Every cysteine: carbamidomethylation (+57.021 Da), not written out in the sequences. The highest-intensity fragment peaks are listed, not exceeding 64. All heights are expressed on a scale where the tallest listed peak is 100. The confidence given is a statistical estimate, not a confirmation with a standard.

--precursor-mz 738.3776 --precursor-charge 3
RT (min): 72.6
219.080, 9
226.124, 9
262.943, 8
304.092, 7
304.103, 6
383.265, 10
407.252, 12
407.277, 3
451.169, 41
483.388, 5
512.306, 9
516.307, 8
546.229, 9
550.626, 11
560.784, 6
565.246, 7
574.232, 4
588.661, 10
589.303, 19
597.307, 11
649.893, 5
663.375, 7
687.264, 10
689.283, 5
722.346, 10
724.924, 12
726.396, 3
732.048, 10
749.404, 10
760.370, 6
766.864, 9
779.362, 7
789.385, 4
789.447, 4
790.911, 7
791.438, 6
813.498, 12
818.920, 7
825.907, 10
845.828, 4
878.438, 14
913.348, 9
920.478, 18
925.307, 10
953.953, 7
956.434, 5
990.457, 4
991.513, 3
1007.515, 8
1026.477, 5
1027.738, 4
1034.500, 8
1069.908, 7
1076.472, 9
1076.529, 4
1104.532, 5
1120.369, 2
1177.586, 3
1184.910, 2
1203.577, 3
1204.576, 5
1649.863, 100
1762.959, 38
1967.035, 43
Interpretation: DMGFIPSLITLGHAYPTDHK
Conf.: 85%
Modifications: none
Elemental formula: C101H153N25O29S
Calculated monoisotopic mass: 2212.0987 Da
Precursor error: +5.6 ppm
Explained intensity: 40%
Bond coverage: 6 of 19
Protein: TIR domain-containing protein (CHLRE_06g278186v5, A0A2K3DP27)
Residues: 178-197
Precursor neutral mass: 2212.111 Da
Assigned peaks: a2+ (219.080), b3+ (304.092), b4+ (451.169), b5-H2O+ (546.229), y10-H2O++ (560.784), y5+ (597.307), y6+ (760.370), y15+ (1649.863), y16+ (1762.959), y18+ (1967.035)

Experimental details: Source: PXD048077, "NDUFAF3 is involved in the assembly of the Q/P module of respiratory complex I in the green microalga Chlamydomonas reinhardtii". Species: Chlamydomonas reinhardtii. The study asks how mitochondrial complex I, including the ferredoxin bridge and carbonic anhydrase domain, is assembled in Chlamydomonas reinhardtii, focusing on the assembly factor NDUFAF3. Mitochondria from a strain with C-terminally 3xFLAG-tagged NDUFAF3 were used for anti-FLAG immunoprecipitations, compared with wild-type mitochondria. Protein G immunoprecipitations with or without TYKY antibodies were also run, and interacting proteins were identified by mass spectrometry. The digestion used trypsin. Data acquired on Q Exactive.